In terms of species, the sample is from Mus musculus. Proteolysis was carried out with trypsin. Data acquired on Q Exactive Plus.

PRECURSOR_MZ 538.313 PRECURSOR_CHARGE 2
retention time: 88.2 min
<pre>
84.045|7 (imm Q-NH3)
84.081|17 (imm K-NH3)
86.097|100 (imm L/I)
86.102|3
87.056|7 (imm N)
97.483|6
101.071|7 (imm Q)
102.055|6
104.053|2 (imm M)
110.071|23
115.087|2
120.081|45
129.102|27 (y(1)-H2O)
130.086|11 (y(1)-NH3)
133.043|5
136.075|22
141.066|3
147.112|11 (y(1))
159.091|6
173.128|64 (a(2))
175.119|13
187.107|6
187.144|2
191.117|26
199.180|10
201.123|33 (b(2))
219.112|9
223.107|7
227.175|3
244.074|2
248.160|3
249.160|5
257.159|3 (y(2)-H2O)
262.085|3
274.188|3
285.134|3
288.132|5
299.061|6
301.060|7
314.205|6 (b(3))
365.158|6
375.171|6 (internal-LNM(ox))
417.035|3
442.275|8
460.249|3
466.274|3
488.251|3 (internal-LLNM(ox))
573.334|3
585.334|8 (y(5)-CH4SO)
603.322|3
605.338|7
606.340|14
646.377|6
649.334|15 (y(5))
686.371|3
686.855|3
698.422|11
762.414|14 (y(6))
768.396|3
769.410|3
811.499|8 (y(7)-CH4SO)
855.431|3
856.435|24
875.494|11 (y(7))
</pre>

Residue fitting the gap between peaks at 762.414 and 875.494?
Measured gap 113.080 versus residue mass 113.084: a match to leucine or isoleucine (L/I).

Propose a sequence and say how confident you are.
- SLLLNM(ox)LQK (prob. 99%)

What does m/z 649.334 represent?
m/z 649.334 corresponds to y(5), i.e. the last 5 residues (NMLQK), charge 1+.

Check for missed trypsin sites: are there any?
No.

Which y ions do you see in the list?
y1, y5, y6 and y7.

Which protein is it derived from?
CBP80/20-dependent translation initiation factor (Ctif, Q6PEE2), residues 452 to 460.